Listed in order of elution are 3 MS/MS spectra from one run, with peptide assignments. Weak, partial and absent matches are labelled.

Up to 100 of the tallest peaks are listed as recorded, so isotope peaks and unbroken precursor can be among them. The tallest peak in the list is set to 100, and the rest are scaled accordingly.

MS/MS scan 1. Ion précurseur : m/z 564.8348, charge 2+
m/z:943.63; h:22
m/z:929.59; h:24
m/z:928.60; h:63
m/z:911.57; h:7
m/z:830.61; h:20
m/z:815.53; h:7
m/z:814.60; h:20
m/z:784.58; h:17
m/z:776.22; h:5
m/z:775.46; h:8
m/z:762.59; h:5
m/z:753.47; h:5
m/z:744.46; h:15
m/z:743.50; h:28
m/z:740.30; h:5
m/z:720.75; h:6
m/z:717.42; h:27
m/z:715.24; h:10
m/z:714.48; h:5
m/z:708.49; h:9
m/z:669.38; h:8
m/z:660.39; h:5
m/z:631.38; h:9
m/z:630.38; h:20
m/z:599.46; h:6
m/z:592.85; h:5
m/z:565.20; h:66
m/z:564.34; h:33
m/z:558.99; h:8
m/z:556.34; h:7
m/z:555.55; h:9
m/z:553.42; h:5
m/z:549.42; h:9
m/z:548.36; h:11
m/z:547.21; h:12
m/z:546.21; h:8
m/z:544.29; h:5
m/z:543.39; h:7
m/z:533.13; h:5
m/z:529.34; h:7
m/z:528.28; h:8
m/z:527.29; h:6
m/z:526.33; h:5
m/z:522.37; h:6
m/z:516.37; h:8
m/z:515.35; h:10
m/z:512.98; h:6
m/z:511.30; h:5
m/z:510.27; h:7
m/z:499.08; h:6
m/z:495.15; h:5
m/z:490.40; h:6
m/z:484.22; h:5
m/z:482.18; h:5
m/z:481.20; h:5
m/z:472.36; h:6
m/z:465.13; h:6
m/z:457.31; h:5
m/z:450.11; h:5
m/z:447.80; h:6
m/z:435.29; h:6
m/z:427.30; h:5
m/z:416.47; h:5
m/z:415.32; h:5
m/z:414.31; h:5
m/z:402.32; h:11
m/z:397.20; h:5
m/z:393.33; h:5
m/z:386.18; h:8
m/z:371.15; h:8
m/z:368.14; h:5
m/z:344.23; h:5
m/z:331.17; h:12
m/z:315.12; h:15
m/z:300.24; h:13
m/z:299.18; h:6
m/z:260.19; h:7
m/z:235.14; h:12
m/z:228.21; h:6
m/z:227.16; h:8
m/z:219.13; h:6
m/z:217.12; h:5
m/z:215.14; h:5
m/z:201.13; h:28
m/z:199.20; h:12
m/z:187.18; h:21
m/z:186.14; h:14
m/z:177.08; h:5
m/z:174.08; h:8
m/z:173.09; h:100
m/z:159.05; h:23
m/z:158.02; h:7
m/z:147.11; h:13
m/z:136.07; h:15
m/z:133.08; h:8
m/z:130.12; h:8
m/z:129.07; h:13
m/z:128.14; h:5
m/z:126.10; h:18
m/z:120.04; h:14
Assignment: SINALDIAALK
Match confidence: 0.99
What each peak is: 147.11 y1 | 260.19 y2 | 331.17 y3 | 402.32 y4 | 515.35 y5 | 630.38 y6 | 743.50 y7 | 814.60 y8 | 928.60 y9 | 201.13 b2 | 315.12 b3 | 386.18 b4 | 129.07 y1-18 | 911.57 y9-17 | 368.14 b4-18 | 481.20 b5-18 | 173.09 a2 | 631.38 y6 M+1 | 744.46 y7 M+1 | 815.53 y8 M+1 | 929.59 y9 M+1

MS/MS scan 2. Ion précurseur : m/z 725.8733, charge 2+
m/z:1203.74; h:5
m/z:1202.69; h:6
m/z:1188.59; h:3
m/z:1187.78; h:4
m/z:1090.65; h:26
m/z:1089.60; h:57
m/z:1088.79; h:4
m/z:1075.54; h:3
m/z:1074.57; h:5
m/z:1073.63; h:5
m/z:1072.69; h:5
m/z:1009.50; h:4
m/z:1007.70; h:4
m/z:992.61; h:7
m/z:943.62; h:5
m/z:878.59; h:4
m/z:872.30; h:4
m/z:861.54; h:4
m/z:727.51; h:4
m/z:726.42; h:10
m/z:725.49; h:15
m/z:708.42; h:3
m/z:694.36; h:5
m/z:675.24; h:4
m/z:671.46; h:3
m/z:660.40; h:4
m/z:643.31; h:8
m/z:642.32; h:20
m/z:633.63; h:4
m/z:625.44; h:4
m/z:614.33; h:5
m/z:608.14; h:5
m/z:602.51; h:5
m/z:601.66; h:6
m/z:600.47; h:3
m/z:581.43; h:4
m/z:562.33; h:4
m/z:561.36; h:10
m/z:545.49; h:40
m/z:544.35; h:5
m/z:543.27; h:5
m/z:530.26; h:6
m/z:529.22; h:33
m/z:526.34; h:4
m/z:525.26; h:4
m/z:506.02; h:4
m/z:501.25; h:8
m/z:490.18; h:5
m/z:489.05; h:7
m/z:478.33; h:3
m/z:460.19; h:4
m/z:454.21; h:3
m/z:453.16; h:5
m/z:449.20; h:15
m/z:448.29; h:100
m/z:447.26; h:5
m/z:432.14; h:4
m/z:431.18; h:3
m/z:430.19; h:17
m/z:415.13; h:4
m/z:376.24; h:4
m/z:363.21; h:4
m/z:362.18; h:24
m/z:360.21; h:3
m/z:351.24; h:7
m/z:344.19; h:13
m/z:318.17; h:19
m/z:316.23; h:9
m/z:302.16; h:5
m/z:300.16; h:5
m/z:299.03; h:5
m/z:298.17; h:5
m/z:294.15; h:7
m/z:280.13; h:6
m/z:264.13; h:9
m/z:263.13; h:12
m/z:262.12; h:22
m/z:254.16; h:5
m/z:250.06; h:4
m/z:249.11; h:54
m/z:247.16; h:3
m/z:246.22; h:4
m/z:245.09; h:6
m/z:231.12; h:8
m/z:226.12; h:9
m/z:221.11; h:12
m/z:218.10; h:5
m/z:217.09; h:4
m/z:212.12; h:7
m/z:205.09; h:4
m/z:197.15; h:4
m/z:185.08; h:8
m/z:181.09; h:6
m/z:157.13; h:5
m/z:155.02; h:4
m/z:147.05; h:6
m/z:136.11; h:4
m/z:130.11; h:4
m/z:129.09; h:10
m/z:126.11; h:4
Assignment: M(ox)TLPNW(diox)VIPGFK
Match confidence: 0.90
What each peak is: 147.05 y1 | 294.15 y2 | 351.24 y3 | 448.29 y4 | 561.36 y5 | 660.40 y6 | 878.59 y7 | 992.61 y8 | 1089.60 y9 | 545.49 y9^2 | 1202.69 y10 | 249.11 b2 | 362.18 b3 | 129.09 y1-18 | 430.19 y4-18 | 231.12 b2-18 | 344.19 b3-18 | 221.11 a2 | 363.21 b3 M+1 | 449.20 y4 M+1 | 562.33 y5 M+1 | 1090.65 y9 M+1 | 1203.74 y10 M+1

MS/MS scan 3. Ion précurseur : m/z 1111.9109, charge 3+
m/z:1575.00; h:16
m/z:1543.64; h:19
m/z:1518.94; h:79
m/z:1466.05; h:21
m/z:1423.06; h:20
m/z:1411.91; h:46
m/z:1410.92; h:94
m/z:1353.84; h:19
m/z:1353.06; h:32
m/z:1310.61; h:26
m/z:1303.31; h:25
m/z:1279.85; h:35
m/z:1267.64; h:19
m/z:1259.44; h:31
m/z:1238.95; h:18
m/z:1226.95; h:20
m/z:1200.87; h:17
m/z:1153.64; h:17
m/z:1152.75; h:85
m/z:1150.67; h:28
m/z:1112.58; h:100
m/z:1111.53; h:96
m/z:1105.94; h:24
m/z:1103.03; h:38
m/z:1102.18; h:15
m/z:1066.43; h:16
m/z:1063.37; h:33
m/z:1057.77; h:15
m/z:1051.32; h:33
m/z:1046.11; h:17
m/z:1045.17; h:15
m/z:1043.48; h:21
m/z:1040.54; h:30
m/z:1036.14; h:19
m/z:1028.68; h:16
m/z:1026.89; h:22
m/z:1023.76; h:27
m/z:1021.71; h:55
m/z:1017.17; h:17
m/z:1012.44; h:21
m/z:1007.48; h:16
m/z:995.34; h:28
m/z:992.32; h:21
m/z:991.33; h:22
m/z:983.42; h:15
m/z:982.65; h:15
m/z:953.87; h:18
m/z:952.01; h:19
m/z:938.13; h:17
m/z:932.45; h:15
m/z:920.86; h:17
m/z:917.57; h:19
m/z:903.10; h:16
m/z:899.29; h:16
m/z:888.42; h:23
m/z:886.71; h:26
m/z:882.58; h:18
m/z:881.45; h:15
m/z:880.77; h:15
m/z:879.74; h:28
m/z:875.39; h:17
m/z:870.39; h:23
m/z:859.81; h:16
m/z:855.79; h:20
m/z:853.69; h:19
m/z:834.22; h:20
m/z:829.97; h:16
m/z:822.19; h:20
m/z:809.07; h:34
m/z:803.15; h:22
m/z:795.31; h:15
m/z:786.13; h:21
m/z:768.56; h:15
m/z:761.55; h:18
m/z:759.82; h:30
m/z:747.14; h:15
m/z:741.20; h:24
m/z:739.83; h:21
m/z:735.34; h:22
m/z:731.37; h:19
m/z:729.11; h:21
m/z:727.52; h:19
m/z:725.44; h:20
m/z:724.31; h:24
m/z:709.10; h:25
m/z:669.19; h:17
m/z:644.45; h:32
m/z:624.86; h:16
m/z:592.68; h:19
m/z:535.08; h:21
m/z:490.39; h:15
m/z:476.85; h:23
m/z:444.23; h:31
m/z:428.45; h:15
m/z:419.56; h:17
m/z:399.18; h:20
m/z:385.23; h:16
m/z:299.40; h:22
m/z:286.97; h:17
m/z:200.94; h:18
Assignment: ALLSQDTSTINVAN(deam)ADINKDGSIDAVDFALLK
Match confidence: 0.25
Next best: ALLSQDTSTINVANADIN(deam)KDGSIDAVDFALLK (confidence 0.10); ALLSQDTSTIN(deam)VANADINKDGSIDAVDFALLK (confidence 0.05); ALLSQDTSTINVANADINKDGSIDAVDFALLK with an M+1 precursor (confidence 0.05)
What each peak is, assuming the first: 444.23 y4 | 624.86 y12^2 | 1046.11 y20^2 | 1152.75 y22^2 | 1259.44 y24^2 | 1303.31 y25^2 | 1410.92 y27^2 | 1518.94 y29^2 | 385.23 b4 | 1043.48 b20^2 | 1012.44 b10-18 | 917.57 y17^2 or b9

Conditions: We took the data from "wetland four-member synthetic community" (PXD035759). The proteins were cleaved with trypsin. Spectra were recorded on LTQ Orbitrap Elite using HCD fragmentation. Fragments were measured at unit resolution, so match them within 0.5 m/z.